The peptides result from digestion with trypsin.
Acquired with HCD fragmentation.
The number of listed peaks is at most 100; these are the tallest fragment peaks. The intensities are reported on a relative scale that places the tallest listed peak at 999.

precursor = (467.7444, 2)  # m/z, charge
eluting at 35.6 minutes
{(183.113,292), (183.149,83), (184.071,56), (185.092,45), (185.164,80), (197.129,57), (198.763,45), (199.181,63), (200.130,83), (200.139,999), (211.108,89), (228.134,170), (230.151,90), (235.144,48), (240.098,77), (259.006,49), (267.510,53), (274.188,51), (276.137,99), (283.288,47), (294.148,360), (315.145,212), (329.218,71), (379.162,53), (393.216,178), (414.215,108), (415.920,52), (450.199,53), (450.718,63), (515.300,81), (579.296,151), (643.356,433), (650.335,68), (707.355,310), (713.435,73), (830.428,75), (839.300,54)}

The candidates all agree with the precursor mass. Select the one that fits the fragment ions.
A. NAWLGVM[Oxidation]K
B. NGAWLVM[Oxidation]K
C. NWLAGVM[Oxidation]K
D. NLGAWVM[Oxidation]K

D
Looking at matched b and y ions, we get 2 for A, 2 for B, 3 for C and 6 for D.

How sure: almost certain
Assignments:
200.14,a(2)
211.11,b(2)-17
228.13,b(2)
230.15,y(2)-64
276.14,y(2)-18
294.15,y(2)
315.15,internal-GAW
329.22,y(3)-64
393.22,y(3)
414.22,internal-GAWV
515.30,y(4)-64
579.30,y(4)
643.36,y(6)-64
650.34,y(5)
707.36,y(6)